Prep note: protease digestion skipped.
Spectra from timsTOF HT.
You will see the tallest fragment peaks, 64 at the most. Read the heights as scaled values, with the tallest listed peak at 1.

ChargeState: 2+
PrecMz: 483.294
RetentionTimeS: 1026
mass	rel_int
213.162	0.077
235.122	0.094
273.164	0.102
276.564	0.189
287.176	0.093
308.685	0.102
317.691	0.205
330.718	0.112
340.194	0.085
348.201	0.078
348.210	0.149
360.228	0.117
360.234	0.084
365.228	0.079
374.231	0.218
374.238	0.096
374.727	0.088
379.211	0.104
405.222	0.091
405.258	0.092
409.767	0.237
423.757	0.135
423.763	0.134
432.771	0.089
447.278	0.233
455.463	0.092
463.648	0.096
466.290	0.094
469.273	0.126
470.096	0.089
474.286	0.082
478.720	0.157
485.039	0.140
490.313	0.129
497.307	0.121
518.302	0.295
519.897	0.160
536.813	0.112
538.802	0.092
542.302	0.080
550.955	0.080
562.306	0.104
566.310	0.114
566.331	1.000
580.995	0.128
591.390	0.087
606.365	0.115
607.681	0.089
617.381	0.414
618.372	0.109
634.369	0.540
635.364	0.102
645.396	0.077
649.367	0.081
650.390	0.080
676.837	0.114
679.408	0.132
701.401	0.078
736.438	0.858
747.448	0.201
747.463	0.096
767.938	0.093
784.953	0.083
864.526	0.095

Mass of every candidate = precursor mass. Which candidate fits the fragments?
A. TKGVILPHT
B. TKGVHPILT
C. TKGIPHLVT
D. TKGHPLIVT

(C)
Matching b and y ions: 6 for A, 6 for B, 13 for C and 10 for D.

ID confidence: 0.99
Ions assigned:
213.162: internal LV
235.122: internal PH
287.176: b3
308.685: b6-H2O++
317.691: b6++
348.201: internal IPH
365.228: b7-H2O++
374.231: b7++
405.222: internal GIPH
423.763: b8++
432.771: y8++
469.273: y4
474.286: p-H2O++
497.307: b5
566.331: y5
634.369: b6
679.408: y6
736.438: y7
747.448: b7
864.526: y8